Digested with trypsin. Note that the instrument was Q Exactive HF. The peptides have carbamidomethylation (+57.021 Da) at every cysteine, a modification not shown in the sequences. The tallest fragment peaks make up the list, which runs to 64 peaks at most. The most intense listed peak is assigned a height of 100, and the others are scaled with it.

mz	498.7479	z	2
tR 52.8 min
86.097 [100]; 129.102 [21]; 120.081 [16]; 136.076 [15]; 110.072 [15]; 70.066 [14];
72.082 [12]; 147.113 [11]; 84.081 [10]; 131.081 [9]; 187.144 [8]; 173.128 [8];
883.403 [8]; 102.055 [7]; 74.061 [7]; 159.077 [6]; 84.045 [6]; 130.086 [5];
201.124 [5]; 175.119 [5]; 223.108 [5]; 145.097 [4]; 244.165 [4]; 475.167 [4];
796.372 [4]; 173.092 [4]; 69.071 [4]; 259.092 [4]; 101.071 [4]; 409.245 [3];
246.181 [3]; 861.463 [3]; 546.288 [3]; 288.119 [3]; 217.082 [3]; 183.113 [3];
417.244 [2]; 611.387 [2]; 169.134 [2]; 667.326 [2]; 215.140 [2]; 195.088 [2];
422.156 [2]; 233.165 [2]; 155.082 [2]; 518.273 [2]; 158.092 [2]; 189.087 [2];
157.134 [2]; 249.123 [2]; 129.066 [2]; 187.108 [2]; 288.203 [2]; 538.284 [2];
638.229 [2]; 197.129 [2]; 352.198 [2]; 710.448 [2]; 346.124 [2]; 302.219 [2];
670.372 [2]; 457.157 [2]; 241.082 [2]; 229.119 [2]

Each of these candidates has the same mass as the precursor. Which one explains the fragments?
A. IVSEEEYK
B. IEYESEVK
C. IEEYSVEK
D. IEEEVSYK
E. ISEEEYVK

Choice E, ISEEEYVK.

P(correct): 99%
Ions assigned:
- y1 +K, 147.113
- y2 +V, 246.181
- y3 +Y, 409.245
- y4 +E, 538.284
- y5 +E, 667.326
- y6 +E, 796.372
- y7 +S, 883.403
- b2 +IS, 201.124
- y1-H2O, 129.102
- y1-NH3, 130.086
- b2-H2O, 183.113
- a2, 173.128
- SE-CO internal, 189.087
- SE internal, 217.082
- EE-H2O internal, 241.082
- EE internal, 259.092
- SEE internal, 346.124
- EEY internal, 422.156
- SEEE internal, 475.167
- V immonium, 72.082
- E-H2O immonium, 84.045
- K-NH3 immonium, 84.081
- L/I immonium, 86.097
- E immonium, 102.055
- Y immonium, 136.076